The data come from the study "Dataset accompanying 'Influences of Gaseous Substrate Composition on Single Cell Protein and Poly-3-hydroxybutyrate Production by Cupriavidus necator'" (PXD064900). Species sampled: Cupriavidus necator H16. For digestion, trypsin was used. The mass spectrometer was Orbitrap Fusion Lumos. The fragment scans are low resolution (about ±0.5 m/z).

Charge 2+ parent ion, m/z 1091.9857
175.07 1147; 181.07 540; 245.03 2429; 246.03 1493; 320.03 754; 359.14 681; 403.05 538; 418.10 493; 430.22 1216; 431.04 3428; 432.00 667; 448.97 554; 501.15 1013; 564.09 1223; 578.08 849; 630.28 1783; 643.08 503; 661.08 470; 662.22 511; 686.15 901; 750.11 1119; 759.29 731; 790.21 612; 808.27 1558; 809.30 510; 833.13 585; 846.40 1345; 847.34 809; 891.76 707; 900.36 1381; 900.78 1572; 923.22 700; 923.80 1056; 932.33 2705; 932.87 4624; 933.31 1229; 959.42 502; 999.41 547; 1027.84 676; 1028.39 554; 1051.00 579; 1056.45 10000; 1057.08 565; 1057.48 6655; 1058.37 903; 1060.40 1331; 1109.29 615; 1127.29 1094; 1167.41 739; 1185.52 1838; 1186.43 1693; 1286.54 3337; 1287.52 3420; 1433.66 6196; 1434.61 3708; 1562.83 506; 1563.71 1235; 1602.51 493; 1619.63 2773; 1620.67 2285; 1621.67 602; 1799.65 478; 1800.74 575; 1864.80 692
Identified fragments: y(1) +R (175.07); y(2) +A (246.03); y(3) +L (359.14); y(4) +A (430.22); y(5) +A (501.15); y(6) +E (630.28); y(7) +E (759.29); y(8) +S (846.40); y(9) +L (959.42); y(10) +P (1056.45); y(11) +E (1185.52); y(12) +T (1286.54); y(13) +F (1433.66); y(14) +E (1562.83); y(15) +G (1619.63); y(17)^2 +PM[Oxidation] (932.87); b(3) +DGM[Oxidation] (320.03); b(5) +PM[Oxidation] (564.09); b(7) +GE (750.11); b(10) +FTE (1127.29); y(11)-H2O (1167.41); b(10)-H2O (1109.29); y(8) 13C (847.34); y(11) 13C (1186.43); y(13) 13C (1434.61); y(15) 13C (1620.67)
Top hit: DGM[Oxidation]PM[Oxidation]GEFTEPLSEEAALAR
How sure: 99%
Mods: oxidation on M3 and oxidation on M5
Molecular formula: C91H143N23O35S2
Cleavages seen: 16 of 19
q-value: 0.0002
Protein's organism: Cupriavidus necator
Precursor neutral mass: 2181.957 Da